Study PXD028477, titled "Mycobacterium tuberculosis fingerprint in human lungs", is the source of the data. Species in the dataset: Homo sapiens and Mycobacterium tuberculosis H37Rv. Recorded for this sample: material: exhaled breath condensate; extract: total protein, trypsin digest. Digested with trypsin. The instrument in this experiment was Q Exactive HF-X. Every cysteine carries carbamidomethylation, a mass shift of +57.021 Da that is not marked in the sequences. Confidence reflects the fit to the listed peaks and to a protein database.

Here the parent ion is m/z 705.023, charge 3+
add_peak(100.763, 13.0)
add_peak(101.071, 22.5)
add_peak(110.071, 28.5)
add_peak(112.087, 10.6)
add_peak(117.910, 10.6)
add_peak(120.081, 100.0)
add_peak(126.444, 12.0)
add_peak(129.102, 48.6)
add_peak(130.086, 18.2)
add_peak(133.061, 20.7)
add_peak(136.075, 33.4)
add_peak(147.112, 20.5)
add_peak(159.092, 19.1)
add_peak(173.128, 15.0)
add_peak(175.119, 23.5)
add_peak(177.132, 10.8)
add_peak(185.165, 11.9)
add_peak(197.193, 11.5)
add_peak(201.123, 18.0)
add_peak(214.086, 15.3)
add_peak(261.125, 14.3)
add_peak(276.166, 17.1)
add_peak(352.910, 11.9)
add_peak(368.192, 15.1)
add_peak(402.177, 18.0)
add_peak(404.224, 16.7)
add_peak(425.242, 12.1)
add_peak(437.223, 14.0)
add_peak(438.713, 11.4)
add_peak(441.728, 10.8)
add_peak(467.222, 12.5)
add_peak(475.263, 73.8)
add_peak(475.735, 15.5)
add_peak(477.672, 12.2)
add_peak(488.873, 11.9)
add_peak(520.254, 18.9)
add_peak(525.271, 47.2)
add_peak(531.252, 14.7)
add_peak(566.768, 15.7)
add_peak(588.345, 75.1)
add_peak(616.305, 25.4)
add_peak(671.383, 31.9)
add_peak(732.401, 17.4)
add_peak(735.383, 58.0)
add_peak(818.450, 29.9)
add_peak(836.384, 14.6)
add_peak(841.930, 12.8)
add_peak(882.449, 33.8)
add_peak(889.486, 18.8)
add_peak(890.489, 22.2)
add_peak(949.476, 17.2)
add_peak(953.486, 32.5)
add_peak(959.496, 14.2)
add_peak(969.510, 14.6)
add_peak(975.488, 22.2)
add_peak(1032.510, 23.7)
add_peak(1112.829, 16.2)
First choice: VPADHVLGGEGQAFM(ox)IAQTR [0.99]
Mods: oxidation on M15
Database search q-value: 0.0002
Protein: Probable acyl-CoA dehydrogenase FadE1 (fadE1, P96808)
Measured neutral mass: 2112.047 Da
Order not shown by the fragments: V1-H5, V6-L7, G8-E10
Fragment matches: 101.071 immonium Q, 110.071 immonium H, 112.087 immonium R-NH3, 120.081 immonium F, 175.119 y1+, 261.125 int(M(ox)I), 276.166 y2+, 368.192 y6++, 404.224 y3+, 441.728 y7++, 475.263 y4+, 520.254 b5+, 588.345 y5+, 616.305 b13++, 671.383 y6-CH4SO+, 732.401 b7+, 735.383 y6+, 818.450 y7-CH4SO+, 882.449 y7+, 889.486 y8-CH4SO+, 953.486 y8+, 975.488 b10+, 1032.510 b11+